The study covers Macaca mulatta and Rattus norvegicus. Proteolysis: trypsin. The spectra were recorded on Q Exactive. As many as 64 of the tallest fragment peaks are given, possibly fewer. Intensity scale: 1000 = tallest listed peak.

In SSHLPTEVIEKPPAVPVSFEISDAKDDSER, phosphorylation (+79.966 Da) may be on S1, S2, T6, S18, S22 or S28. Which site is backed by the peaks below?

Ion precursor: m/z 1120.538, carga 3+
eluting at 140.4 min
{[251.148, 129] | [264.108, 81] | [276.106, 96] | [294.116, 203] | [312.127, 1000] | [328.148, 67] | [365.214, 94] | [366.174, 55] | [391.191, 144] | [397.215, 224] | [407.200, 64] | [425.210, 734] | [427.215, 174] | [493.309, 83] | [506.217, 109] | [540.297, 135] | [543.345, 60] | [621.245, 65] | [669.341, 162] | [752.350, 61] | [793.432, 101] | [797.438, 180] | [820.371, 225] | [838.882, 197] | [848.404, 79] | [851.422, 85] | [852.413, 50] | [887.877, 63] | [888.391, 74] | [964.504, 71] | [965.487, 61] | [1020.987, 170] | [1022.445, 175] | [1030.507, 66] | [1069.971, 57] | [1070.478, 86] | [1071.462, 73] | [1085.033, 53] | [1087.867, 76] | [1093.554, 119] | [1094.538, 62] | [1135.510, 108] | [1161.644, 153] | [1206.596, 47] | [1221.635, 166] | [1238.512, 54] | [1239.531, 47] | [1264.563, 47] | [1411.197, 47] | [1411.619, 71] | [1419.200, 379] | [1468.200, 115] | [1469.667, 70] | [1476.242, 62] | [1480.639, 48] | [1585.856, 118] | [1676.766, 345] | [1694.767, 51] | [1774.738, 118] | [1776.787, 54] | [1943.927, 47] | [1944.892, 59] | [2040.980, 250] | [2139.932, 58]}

The peptide is SSHLPTEVIEKPPAVPVS[Phospho]FEISDAKDDSER; the site is S18. Evidence: y(9) at 1022.445, y(10) at 1135.510 and y(12) at 1411.619. Fits S18. Does not fit S22. Judged by y(3) at 391.191, y(7) at 820.371 and y(9) at 1022.445, the fit is to S18 and not to S28. When tested against b(10) at 1093.554, b(15) at 1585.856 and y(15) at 1774.738, the placement at S18 holds and the placement at T6 does not.

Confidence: 0.99
Peak annotations: int. HL = 251.148; b(3)-H2O = 294.116; b(3) = 312.127; int. PTE = 328.148; int. PPAV = 365.214; y(6)-H2O++ = 366.174; y(3) = 391.191; a(4) = 397.215; b(4)-H2O = 407.200; b(4) = 425.210; int. PTEV = 427.215; y(4) = 506.217; int. PTEVI = 540.297; y(5) = 621.245; int. PTEVIE = 669.341; b(7) = 752.350; b(15)++ = 793.432; y(7) = 820.371; y(15)-H3PO4++ = 838.882; b(8) = 851.422; y(15)++ = 887.877; b(9) = 964.504; y(19)-H3PO4++ = 1020.987; y(9) = 1022.445; y(19)++ = 1069.971; y(19)++ iso1 = 1070.478; y(20)-H3PO4++ = 1085.033; parent-H3PO4+++ = 1087.867; b(10) = 1093.554; y(10) = 1135.510; b(11) = 1221.635; y(11) = 1264.563; y(12) = 1411.619; b(26)-NH3++ = 1419.200; y(26)++ = 1468.200; y(13)-H3PO4 = 1480.639; b(15) = 1585.856; y(15)-H3PO4 = 1676.766; y(15) = 1774.738; y(18)-H3PO4 = 1943.927; y(19)-H3PO4 = 2040.980